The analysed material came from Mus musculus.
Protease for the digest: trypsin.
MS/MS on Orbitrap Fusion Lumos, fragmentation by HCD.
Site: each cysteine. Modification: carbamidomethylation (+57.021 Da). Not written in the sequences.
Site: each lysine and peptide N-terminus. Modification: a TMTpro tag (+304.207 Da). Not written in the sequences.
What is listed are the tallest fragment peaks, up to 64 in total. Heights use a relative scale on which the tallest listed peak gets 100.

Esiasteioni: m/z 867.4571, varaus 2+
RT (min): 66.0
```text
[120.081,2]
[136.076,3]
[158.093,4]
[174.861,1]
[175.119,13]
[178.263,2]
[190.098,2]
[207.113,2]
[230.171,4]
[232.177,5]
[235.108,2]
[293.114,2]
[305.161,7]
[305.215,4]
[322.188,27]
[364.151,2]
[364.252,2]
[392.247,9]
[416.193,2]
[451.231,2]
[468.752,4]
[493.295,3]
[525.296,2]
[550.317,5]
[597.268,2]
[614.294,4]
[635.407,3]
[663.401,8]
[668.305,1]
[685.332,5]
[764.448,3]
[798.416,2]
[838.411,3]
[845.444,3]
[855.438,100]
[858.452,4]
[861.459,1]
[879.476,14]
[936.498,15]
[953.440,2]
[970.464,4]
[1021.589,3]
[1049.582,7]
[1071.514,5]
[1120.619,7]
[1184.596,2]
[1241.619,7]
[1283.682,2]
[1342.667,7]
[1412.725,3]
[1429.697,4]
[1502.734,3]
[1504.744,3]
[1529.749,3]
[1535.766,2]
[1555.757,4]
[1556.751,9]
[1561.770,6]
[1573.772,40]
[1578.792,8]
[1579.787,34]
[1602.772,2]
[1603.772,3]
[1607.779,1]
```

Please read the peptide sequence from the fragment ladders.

The neutral mass calculated from the precursor m/z 867.4571 and charge 2+ is 1732.900 Da.

Take water plus a proton (19.018) as the start and read the y series from the C-terminus:
y1 175.119: +156.101 = R
y2 322.188: +147.069 = F
y3 451.231: +129.043 = E
y4 614.294: +163.063 = Y
y5 685.332: +71.038 = A
y6 798.416: +113.084 = L/I
y7 855.438: +57.022 = G
y8 970.464: +115.026 = D
y9 1071.514: +101.050 = T
y10 1184.596: +113.082 = L/I
y11 1241.619: +57.023 = G
y12 1342.667: +101.048 = T
Intact peptide (MH+) less the final y ion: 391.24 = S with the terminal +304.21

b series, read from the N-terminus, starting from a proton (1.007):
b1 392.247: +391.240 = S with the terminal +304.21
b2 493.295: +101.048 = T
b3 550.317: +57.022 = G
b4 663.401: +113.084 = L/I
b5 764.448: +101.047 = T
b6 879.476: +115.028 = D
b7 936.498: +57.022 = G
b8 1049.582: +113.084 = L/I
b9 1120.619: +71.037 = A
b10 1283.682: +163.063 = Y
b11 1412.725: +129.043 = E
The last b ion falls 303.17 short of MH+ minus water, which corresponds to possibly F + R (order not shown)

It matches STGLTDGIAYEFR, which is 1732.896 Da by calculation. The ladders do not distinguish L from I.

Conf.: near certain, 99%
Assigned peaks:
m/z 175.12: y1
m/z 322.19: y2
m/z 451.23: y3
m/z 614.29: y4
m/z 685.33: y5
m/z 798.42: y6
m/z 855.44: y7
m/z 970.46: y8
m/z 1071.51: y9
m/z 1184.60: y10
m/z 1241.62: y11
m/z 1342.67: y12
m/z 392.25: b1
m/z 493.30: b2
m/z 550.32: b3
m/z 663.40: b4
m/z 764.45: b5
m/z 879.48: b6
m/z 936.50: b7
m/z 1049.58: b8
m/z 1120.62: b9
m/z 1283.68: b10
m/z 1412.73: b11
m/z 158.09: y1-NH3
m/z 305.16: y2-NH3
m/z 597.27: y4-NH3
m/z 668.31: y5-NH3
m/z 838.41: y7-NH3
m/z 953.44: y8-NH3
m/z 861.46: b6-H2O
m/z 364.25: a1
m/z 635.41: a4
m/z 1021.59: a8
m/z 858.45: p-H2O²⁺
m/z 207.11: internal AY-CO
m/z 235.11: internal AY
m/z 293.11: internal YE
m/z 364.15: internal AYE
m/z 120.08: Imm-F
m/z 136.08: Imm-Y
m/z 305.22: whole tag